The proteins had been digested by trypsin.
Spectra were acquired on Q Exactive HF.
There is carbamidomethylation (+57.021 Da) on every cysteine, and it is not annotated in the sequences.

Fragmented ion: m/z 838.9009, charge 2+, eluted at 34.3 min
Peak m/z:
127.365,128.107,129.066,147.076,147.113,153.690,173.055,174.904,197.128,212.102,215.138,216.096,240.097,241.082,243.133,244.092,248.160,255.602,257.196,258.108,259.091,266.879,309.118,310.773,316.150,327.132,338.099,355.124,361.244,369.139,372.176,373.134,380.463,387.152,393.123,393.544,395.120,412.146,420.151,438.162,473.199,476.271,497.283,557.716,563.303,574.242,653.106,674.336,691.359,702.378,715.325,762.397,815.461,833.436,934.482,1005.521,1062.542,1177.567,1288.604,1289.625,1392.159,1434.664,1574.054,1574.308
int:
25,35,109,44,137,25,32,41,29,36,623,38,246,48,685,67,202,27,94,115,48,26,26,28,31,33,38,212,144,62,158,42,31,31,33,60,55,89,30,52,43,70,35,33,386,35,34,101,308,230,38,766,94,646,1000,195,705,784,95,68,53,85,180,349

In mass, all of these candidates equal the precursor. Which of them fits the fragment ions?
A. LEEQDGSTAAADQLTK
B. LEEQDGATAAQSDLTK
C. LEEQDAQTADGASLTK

LEEQDGATAAQSDLTK, choice B. The b and y ions that match come to 9 for A, 15 for B and 10 for C.

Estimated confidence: 0.99
Peak labels:
147.113: y1
248.160: y2
361.244: y3
476.271: y4
563.303: y5
691.359: y6
762.397: y7
833.436: y8
934.482: y9
1005.521: y10
1062.542: y11
1177.567: y12
1434.664: y14
243.133: b2
372.176: b3
674.336: y6-NH3
1288.604: y13-NH3
215.138: a2
129.066: internal GA
173.055: internal DG
216.096: internal QS
240.097: internal EQ-H2O
241.082: internal EE-H2O
244.092: internal QD
258.108: internal EQ
259.091: internal EE
316.150: internal SDL
355.124: internal EQD-H2O
369.139: internal EEQ-H2O
373.134: internal EQD
387.152: internal EEQ